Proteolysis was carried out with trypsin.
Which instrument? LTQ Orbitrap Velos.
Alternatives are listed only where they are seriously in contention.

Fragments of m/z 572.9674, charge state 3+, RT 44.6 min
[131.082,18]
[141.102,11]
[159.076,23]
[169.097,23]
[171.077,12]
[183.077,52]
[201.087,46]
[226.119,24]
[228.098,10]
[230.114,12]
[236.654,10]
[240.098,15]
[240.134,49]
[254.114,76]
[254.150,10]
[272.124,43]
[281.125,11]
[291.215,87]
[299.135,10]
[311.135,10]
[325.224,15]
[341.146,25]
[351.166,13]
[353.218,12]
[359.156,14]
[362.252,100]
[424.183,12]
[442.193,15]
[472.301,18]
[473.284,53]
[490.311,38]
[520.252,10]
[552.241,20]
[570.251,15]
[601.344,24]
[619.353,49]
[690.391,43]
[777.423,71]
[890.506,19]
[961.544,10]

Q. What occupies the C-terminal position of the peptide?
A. Lysine (K)

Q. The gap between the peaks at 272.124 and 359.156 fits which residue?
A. Spacing 87.032 -> serine (S), residue mass 87.032.

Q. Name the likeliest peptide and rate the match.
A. [Acetyl]-ASASTQPAALSAEQAK[iTRAQ4plex]
Estimated probability: 99%

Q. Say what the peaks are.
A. 362.252 [y2+], 291.215 [y1+], 254.114 [b3-H2O+], 777.423 [y6+], 473.284 [y3-NH3+], 183.077 [b2-H2O+], 619.353 [y4+], 240.134 [internal PAA], 201.087 [b2+], 690.391 [y5+], 272.124 [b3+], 490.311 [y3+], 341.146 [b4-H2O+], 601.344 [y4-H2O+], 226.119 [internal QP], 169.097 [internal PA], 159.076 [internal SA], 890.506 [y7+], 472.301 [y3-H2O+], 131.082 [internal SA-CO], 442.193 [b5-H2O+], 570.251 [b6-H2O+], 359.156 [b4+], 230.114 [internal TQ], 353.218 [internal PAAL], 141.102 [internal PA-CO], 961.544 [y8+]

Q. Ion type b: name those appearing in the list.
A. b2, b3 and b4.

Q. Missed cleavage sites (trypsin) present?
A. Count: 0.

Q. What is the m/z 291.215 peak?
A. The m/z 291.215 peak is y1+, meaning the last residue (K), charge 1+.